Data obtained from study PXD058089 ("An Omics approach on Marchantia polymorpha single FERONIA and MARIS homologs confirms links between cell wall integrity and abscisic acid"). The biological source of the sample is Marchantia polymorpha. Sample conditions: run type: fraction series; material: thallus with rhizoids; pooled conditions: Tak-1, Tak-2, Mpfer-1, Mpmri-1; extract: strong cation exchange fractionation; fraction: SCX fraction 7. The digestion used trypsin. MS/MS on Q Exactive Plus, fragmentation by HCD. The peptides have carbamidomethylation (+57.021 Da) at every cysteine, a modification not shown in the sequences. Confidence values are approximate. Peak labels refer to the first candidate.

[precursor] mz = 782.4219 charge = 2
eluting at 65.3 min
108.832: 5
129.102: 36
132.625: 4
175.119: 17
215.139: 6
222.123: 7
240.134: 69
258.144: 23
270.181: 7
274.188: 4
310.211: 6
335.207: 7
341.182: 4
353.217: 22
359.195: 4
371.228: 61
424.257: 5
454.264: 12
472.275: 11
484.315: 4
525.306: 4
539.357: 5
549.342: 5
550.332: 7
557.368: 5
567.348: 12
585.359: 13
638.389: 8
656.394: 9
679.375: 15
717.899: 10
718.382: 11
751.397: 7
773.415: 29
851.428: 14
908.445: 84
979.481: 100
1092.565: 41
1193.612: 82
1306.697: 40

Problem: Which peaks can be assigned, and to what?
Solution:
- 979.481: y9
- 908.445: y8
- 1193.612: y11
- 240.134: b2-18
- 371.228: b3
- 1092.565: y10
- 1306.697: y12
- 773.415: p-18^2+
- 258.144: b2
- 353.217: b3-18
- 175.119: y1
- 679.375: y5
- 851.428: y7
- 585.359: b5
- 454.264: b4-18
- 567.348: b5-18
- 472.275: b4
- 717.899: y13^2+
- 656.394: b6
- 638.389: b6-18
- 550.332: y4
- 215.139: int IT
- 557.368: a5
- 274.188: y2

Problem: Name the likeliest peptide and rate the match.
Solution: EKITLAGGDEYIVR (confidence 0.99)

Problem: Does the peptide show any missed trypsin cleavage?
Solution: Missed after K2; count 1.